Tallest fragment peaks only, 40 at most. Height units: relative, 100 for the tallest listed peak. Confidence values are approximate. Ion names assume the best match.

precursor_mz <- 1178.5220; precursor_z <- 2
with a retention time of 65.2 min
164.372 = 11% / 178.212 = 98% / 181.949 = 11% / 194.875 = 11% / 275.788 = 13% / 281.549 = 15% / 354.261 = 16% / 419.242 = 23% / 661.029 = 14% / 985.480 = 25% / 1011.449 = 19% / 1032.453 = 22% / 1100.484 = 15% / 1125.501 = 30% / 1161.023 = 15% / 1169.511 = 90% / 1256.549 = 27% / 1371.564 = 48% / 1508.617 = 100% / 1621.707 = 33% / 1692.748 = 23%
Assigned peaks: 419.242 y3; 985.480 b7; 1011.449 y8; 1032.453 y16^2; 1100.484 b8; 1125.501 y9; 1169.511 p-H2O^2; 1256.549 y10; 1371.564 y11; 1508.617 y12; 1621.707 y13; 1692.748 y14
ID: EYK[GG]EAIHDMNFSNEDMIR, probability 99%
PTMs: a diglycine remnant of ubiquitin on K3
Matched intensity: 69%
Bonds covered: 9 of 17
Taxon: Homo sapiens
Residues the ladder does not order: E1-Y2, K3-E4, F11-D15, M16-R18

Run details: The sample was prepared from Homo sapiens. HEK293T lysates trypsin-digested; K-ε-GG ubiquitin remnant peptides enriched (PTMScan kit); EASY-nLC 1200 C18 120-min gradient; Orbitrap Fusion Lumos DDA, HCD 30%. Sample conditions: strain: HEK293T; material: cells; genotype: mysterin ATPase mutant (K2426A/K2775A) overexpression; extract: K-ε-GG ubiquitin remnant peptide enrichment. The proteins were cleaved with trypsin. Instrument used: Orbitrap Fusion Lumos. Fragmentation used: HCD.